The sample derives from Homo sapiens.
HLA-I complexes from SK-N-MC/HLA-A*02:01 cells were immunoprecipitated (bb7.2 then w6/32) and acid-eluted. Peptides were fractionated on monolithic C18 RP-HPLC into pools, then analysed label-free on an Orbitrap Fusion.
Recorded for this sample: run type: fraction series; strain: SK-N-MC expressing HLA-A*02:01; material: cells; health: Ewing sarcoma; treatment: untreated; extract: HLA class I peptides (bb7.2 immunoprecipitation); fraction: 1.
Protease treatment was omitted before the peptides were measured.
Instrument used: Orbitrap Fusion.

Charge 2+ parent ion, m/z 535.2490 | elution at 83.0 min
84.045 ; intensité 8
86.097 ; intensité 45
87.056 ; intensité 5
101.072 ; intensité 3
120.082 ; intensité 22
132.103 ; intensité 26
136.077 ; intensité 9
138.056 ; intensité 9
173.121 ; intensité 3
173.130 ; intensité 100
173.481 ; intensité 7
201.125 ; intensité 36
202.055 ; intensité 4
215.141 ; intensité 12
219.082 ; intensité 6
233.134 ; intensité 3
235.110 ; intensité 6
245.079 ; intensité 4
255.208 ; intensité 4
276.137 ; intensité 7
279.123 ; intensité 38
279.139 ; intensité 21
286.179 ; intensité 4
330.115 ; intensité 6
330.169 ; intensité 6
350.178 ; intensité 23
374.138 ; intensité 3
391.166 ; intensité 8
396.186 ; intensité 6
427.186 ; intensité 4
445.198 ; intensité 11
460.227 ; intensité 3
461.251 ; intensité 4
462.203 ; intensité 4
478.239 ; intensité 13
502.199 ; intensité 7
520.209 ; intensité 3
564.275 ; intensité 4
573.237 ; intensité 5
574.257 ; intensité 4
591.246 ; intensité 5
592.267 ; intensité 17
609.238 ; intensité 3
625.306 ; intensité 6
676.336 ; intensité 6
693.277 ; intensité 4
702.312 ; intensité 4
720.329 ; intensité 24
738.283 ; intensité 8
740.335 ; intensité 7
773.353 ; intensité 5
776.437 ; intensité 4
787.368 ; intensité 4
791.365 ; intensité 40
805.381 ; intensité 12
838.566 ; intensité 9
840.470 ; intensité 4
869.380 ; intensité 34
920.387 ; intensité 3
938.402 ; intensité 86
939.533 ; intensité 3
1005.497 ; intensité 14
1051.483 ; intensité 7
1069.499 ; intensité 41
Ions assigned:
m/z 132.10: y1
m/z 279.14: y2
m/z 350.18: y3
m/z 478.24: y4
m/z 625.31: y5
m/z 740.34: y6
m/z 869.38: y7
m/z 201.13: b2
m/z 330.17: b3
m/z 445.20: b4
m/z 592.27: b5
m/z 720.33: b6
m/z 791.37: b7
m/z 938.40: b8
m/z 215.14: y2-64
m/z 286.18: y3-64
m/z 460.23: y4-18
m/z 676.34: y6-64
m/z 805.38: y7-64
m/z 427.19: b4-18
m/z 574.26: b5-18
m/z 702.31: b6-18
m/z 773.35: b7-18
m/z 920.39: b8-18
m/z 173.13: a2
m/z 564.28: a5
m/z 1069.50: parent
m/z 219.08: int(AM[+15.9949])
m/z 245.08: int(ED)
m/z 276.14: int(FQ)
m/z 391.17: int(DFQ)
m/z 462.20: int(DFQA)
m/z 520.21: int(EDFQ)
m/z 84.05: imm(E-18)
m/z 86.10: imm(L/I)
m/z 101.07: imm(Q)
m/z 120.08: imm(F)
Candidate sequences: {"SLEDFQAM[+15.9949]L": "very strong"}
Formula: C46H72N10O17S
Precursor error: +3.4 ppm
Matched intensity: 78%
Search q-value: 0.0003
Protein: Heat shock factor protein 2 (HSF2, Q03933)
Position in protein: 370-378
Organism: Homo sapiens
Precursor neutral mass: 1068.483 Da
Order not shown by the fragments: S1-L2